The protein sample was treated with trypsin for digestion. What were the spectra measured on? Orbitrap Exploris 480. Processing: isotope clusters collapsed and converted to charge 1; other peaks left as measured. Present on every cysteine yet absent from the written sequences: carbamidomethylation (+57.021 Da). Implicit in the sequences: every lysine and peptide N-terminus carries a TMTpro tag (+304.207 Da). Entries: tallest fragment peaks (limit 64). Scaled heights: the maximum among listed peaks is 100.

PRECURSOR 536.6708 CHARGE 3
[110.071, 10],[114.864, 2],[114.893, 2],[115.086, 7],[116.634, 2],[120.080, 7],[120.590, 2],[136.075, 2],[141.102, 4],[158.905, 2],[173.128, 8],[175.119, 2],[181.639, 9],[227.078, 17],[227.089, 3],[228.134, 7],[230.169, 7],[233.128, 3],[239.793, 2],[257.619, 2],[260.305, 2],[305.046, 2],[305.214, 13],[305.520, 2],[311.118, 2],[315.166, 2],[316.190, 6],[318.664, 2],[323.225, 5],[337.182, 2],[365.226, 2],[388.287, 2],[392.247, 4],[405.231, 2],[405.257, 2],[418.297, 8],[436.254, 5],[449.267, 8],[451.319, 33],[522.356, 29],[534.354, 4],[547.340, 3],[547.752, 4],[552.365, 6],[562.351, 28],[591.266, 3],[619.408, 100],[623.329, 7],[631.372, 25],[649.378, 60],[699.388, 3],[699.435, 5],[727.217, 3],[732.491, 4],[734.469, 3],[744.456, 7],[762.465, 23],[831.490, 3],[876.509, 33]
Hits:
* SGLSLNLPAK: secure
Modifications: only the fixed ones | Precursor mass error: +0.1 ppm | Backbone bonds with an ion: 9 of 9 | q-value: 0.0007
Identified fragments: y1 +K (451.319), y2 +A (522.356), y3 +P (619.408), y4 +L (732.491), b1 +S (392.247), b2 +G (449.267), b3 +L (562.351), b4 +S (649.378), b5 +L (762.465), b6 +N (876.509), b4-H2O (631.372), b5-H2O (744.456), a3 (534.354), a5 (734.469), LN internal (228.134), SLN internal (315.166), cleaved tag (305.214)